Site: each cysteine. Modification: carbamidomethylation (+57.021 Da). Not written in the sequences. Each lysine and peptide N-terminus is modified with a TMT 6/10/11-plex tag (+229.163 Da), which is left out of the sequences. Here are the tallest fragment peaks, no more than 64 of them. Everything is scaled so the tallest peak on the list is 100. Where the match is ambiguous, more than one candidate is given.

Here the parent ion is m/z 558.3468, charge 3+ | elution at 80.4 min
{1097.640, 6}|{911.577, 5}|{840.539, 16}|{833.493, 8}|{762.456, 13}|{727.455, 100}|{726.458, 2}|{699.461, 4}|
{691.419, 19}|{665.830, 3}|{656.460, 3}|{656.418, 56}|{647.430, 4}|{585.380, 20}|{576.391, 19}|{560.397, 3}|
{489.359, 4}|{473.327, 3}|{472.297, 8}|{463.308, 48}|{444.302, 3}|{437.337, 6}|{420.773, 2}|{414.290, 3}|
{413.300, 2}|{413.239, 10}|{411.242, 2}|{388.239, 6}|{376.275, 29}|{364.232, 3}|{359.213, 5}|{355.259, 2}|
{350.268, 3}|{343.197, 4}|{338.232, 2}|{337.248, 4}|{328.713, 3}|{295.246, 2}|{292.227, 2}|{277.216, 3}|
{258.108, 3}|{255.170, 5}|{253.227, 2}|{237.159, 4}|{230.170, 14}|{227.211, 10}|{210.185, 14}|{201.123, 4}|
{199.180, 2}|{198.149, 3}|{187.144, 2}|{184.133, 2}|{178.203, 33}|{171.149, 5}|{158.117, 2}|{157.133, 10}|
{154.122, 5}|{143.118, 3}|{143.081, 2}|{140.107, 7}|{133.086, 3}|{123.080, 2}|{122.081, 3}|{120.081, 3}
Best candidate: EILAAIAADLSK
Probability correct: 0.99
Formula: C70[13C]8H135N15[15N]2O22
Calculated monoisotopic mass: 1672.0177 Da
Precursor mass error: +0.5 ppm
Matched intensity: 66%
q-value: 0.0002
Neutral mass: 1672.019 Da
Identified fragments: {"b5": 727.455, "b4": 656.418, "y2": 463.308, "y1": 376.275, "b3": 585.380, "y4": 691.419, "y3": 576.391, "b6": 840.539, "cleaved tag": 230.170, "y5": 762.456, "b2": 472.297, "y6": 833.493, "b9": 1097.640, "b1": 359.213, "b7": 911.577, "a5": 699.461, "internal LS": 201.123, "internal AAD": 258.108, "a2": 444.302, "internal AA": 143.081}

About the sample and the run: Sample: Mus musculus. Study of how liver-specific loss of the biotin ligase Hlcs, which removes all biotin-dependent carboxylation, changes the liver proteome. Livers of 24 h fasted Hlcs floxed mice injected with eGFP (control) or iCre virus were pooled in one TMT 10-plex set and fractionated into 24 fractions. The sample: run type: fraction series; material: liver; genotype: Hlcs floxed; time: 24 h fasted; tmt mix: eGFP-injected control and iCre-injected Hlcs liver knockout; fraction: 12. Enzyme: trypsin. Note that the data were acquired on Orbitrap Fusion Lumos with HCD fragmentation.